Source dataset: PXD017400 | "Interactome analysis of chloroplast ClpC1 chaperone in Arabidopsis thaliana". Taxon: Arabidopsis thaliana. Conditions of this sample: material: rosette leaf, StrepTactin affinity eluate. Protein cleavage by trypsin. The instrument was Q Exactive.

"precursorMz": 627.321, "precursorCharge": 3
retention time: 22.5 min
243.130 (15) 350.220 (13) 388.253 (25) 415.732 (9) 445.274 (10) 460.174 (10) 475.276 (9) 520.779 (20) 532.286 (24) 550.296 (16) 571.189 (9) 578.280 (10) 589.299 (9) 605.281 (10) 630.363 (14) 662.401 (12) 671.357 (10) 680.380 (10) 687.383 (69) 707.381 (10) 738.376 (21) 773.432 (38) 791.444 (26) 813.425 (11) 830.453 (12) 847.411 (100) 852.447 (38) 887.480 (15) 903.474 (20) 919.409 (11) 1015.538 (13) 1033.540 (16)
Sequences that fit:
#1 EILH[+57.0215]IQGGQC[+57.0215]GNQIGAK [long shot, 25%]
#2 E[+57.0215]ILHIQGGQC[+57.0215]GNQIGAK [long shot, 10%]
The site of the modification is ambiguous.
Observed mass: 1878.941 Da
Assignments under the best match:
  243.130 b2
  388.253 y4
  415.732 b7-H2O 2+
  532.286 b4-H2O
  550.296 b4
  630.363 y6
  687.383 y7
  773.432 b6-H2O
  791.444 b6
  830.453 b7-H2O
  847.411 y8
  887.480 b8-H2O
  1015.538 b9-H2O
  1033.540 b9